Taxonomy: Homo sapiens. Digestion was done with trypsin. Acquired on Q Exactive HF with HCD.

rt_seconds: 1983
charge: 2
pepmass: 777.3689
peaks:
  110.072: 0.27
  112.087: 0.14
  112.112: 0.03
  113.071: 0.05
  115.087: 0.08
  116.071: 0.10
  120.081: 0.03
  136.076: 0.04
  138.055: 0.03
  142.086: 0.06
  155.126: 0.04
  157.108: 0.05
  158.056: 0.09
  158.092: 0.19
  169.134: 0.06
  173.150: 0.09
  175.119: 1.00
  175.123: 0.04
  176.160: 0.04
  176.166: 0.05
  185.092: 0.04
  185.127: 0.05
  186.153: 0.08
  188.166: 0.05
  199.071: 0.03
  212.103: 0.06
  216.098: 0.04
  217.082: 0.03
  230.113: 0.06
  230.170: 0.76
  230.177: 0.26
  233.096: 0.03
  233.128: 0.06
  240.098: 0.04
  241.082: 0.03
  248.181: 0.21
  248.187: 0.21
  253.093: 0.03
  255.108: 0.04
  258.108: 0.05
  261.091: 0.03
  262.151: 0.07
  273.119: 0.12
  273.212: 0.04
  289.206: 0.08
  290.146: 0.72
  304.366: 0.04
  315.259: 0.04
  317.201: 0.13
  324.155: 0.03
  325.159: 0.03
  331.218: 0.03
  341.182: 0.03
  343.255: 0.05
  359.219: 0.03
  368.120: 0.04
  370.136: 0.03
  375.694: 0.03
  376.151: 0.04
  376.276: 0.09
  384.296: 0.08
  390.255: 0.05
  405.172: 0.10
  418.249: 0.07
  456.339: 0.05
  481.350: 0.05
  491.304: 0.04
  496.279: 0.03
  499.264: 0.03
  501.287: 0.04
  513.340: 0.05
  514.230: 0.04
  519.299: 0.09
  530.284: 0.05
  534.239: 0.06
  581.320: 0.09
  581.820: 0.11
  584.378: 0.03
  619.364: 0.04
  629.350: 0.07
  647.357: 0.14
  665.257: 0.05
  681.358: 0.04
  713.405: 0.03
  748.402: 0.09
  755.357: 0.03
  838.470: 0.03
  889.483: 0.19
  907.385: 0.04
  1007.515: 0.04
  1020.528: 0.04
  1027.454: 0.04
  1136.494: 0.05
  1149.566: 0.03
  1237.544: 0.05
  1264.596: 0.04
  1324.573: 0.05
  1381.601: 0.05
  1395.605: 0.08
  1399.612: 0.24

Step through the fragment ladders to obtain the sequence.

For the precursor at m/z 777.3689 in charge state 2+, the neutral mass is 1552.723 Da.

y ladder, read from the C-terminal end, beginning with water plus a proton (19.018):
y1 175.119: +156.101 = R
y2 290.146: +115.027 = D
y3 405.172: +115.026 = D
y5 665.257: +260.085 = a gap that may be E + M (this step gives no order)
y7 907.385: +242.128 = a gap that may be E + L/I (this step gives no order)
y9 1136.494: +229.109 = a gap that may be Q + T (this step gives no order)
y10 1237.544: +101.050 = T
Final y -> MH+: 316.19 = S with the terminal +229.16

b series, read from the N-terminus, beginning at a proton (1.007):
b1 317.201: +316.194 = S with the terminal +229.16
b2 418.249: +101.048 = T
b3 519.299: +101.050 = T
b4 647.357: +128.058 = Q
b6 889.483: +242.126 = a gap that may be E + L/I (this step gives no order)
b7 1020.528: +131.045 = M
b8 1149.566: +129.038 = E
b9 1264.596: +115.030 = D
Last b ion to MH+ minus water: 271.12 = a gap that may be D + R (this step gives no order)

What the steps support is [+229.1629]-STTQ{242.126}MEDDR; they leave the rest open.

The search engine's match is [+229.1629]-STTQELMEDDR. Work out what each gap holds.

242.126 Da is EL, whose residues add up to 242.127.
Whole peptide: calculated 1552.724 Da, measured 1552.723.

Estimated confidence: high
Annotated peaks:
imm R-NH3	112.087
y1-H2O	157.108
y1-NH3	158.092
y1	175.119
whole tag	230.170
y2-NH3	273.119
a1	289.206
y2	290.146
b1	317.201
a2	390.255
y3	405.172
b2	418.249
a3	491.304
b3-H2O	501.287
b3	519.299
a4	619.364
b4-H2O	629.350
b4	647.357
y5	665.257
b6	889.483
y7	907.385
b7	1020.528
y9	1136.494
b8	1149.566
y10	1237.544
b9	1264.596